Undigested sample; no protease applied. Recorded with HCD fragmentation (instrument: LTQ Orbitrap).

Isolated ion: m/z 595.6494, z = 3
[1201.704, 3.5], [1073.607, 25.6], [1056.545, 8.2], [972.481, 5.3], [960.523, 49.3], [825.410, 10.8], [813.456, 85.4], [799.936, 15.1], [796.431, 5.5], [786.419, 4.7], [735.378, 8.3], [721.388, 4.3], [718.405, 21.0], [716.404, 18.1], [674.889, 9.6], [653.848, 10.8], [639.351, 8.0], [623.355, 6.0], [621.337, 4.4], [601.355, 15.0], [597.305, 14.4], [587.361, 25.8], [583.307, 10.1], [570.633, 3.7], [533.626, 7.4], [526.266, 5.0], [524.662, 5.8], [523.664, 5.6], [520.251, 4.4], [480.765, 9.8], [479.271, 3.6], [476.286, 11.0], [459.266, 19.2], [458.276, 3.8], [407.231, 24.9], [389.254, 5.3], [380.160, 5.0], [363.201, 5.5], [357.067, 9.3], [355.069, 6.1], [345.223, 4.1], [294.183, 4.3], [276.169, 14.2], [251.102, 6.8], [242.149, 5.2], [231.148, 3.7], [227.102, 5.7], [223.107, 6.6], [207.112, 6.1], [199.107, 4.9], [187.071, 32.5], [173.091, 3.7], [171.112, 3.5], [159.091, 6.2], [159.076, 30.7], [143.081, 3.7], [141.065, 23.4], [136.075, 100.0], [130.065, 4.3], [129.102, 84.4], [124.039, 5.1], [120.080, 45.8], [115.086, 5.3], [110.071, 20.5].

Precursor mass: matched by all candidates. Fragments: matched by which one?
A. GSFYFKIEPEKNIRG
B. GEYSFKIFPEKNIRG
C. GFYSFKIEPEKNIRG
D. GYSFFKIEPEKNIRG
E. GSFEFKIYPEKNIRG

B, namely GEYSFKIFPEKNIRG. Number of matched b and y ions: 8 for A, 18 for B, 8 for C, 8 for D and 8 for E.

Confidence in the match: 99%
Ions assigned:
136.075,Imm-Y
813.456,y7+
960.523,y8+
120.080,Imm-F
187.071,b2+
159.076,a2+
587.361,y5+
1073.607,y9+
407.231,y7++
718.405,y12++
459.266,y4+
716.404,y6+
799.936,y13++
601.355,y10++
276.169,internal-FK
476.286,internal-SFKI
825.410,b7+
480.765,y8++
674.889,y11++
533.626,y13+++
251.102,internal-YS
223.107,internal-YS-CO
227.102,internal-PE
363.201,internal-SFK
796.431,y7-NH3+
972.481,b8+
389.254,internal-FKI
526.266,b9-H2O++
199.107,internal-PE-CO
294.183,y5++
345.223,y3+
479.271,y12+++
1201.704,y10+